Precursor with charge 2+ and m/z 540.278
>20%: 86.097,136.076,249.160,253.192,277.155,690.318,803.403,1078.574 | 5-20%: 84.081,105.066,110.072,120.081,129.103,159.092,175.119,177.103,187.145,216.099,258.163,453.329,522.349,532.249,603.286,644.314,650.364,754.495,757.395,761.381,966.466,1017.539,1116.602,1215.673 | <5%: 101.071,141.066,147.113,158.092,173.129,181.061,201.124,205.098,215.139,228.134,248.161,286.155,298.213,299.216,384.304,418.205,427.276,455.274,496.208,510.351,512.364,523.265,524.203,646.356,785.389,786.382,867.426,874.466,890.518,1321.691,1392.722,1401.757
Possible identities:
#1 IYLSANS[Formyl]GAR: 0.90
Molecular formula: C46H74N14O16; Calculated monoisotopic mass: 1078.5407 Da; Matched intensity: 64%; Neutral mass: 1078.541 Da; Order not fixed by the main ion series: S7-A9
Annotation:
mz,ion
86.097,L/I immonium
136.076,Y immonium
158.092,y1-NH3+
173.129,int LS-CO
175.119,y1+
201.124,int LS
249.160,a2+
277.155,b2+
286.155,y3-NH3+
418.205,y4+
532.249,y5+
603.286,y6+
690.318,y7+
785.389,y8-H2O+
786.382,y8-NH3+
803.403,y8+
966.466,y9+

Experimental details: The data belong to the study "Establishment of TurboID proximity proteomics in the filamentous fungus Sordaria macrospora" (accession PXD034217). The material is from Sordaria macrospora. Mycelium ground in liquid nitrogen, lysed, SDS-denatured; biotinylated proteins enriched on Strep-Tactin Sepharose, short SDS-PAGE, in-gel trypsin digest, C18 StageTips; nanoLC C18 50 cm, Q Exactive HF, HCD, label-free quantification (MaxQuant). Recorded for this sample: material: mycelium; medium: Sordaria Westergaard's medium with 50 nM biotin and 40 mg/L arginine; time: 4 days growth; treatment: biotin boost 10 µM, 30 min; extract: biotin affinity purification (Strep-Tactin). The protein sample was treated with trypsin for digestion. The spectra were recorded on Q Exactive HF. Where isotope peaks gave a fragment's charge, it was converted to its singly charged m/z.